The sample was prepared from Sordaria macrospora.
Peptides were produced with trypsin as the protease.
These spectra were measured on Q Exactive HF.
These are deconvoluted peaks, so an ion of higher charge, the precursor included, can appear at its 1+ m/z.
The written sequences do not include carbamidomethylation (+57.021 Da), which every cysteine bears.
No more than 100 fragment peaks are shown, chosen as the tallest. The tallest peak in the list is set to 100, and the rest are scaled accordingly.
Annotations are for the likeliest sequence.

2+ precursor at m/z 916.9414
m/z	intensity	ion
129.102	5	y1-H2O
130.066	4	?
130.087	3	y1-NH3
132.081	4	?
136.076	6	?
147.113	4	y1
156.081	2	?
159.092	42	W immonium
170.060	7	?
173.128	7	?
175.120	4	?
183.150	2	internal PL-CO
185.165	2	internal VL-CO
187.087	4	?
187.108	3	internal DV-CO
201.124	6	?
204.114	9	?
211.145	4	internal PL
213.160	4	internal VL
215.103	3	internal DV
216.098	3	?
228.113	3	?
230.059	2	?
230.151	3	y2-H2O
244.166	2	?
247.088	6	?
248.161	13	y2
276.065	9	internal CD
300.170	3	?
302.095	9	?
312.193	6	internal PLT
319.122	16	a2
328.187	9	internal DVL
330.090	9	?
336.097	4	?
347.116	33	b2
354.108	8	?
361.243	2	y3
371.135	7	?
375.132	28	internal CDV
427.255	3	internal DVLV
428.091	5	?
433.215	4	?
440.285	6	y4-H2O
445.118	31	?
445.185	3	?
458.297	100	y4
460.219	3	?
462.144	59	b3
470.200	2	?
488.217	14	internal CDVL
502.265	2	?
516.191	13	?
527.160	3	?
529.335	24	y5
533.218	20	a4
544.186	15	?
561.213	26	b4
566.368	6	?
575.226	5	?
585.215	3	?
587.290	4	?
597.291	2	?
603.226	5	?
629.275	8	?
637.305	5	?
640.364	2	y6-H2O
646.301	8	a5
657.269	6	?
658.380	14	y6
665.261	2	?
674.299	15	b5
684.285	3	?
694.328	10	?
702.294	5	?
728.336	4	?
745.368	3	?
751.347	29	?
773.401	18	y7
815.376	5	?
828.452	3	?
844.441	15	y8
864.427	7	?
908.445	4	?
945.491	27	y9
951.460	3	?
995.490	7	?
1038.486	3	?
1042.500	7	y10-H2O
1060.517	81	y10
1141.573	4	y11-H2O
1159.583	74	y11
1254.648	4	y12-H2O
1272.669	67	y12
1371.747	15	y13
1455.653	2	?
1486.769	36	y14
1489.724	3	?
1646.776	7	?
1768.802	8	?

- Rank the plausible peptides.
  WCDVLVDTADEAPLTK, 99%

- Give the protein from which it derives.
  Fruit body lectin homologue (tap1, Q50IV4), residues 76 to 91.

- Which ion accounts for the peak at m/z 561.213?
  The ion observed at m/z 561.213 is b4. It represents the first 4 residues (WCDV), charge 1+.

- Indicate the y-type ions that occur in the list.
  y1, y2, y3, y4, y5, y6, y7, y8, y9, y10, y11, y12, y13 and y14.